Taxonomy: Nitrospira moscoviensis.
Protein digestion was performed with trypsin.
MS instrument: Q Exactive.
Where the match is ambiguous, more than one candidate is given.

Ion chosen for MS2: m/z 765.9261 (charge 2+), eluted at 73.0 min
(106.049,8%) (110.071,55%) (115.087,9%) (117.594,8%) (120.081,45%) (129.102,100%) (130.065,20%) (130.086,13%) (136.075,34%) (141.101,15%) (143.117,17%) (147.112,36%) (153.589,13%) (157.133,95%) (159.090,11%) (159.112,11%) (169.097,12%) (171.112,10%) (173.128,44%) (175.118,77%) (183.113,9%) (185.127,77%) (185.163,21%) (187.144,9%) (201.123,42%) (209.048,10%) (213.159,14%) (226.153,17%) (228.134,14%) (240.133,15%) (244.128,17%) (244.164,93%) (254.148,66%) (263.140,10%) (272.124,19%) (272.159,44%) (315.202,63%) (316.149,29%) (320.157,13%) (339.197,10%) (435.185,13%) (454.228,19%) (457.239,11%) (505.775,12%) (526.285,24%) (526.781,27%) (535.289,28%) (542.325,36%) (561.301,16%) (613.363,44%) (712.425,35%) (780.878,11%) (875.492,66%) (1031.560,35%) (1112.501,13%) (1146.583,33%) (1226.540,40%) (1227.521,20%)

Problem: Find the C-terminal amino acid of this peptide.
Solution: K (lysine).

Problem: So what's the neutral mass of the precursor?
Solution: Mass (neutral) 1529.838 Da, computed as (m/z − 1.00728) × 2.

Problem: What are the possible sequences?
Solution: ALSLDGVYVAGGIAPK
ID confidence: 99%
Next best: nothing close

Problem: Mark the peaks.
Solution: y1-18 129.102, y1-17 130.086, imm Y 136.075, int(AP-28) 141.101, int(VA-28) 143.117, y1 147.112, a2 157.133, int(AP) 169.097, int(VA) 171.112, int(LS-28) 173.128, int(LS-18) 183.113, b2 185.127, int(LS) 201.123, y2-18 226.153, int(VAG) 228.134, y2 244.164, b3-18 254.148, int(VY) 263.140, int(DGV) 272.124, b3 272.159, y3 315.202, int(SLD) 316.149, int(GVY) 320.157, int(DGVY) 435.185, y6 542.325, y7 613.363, y8 712.425, y9 875.492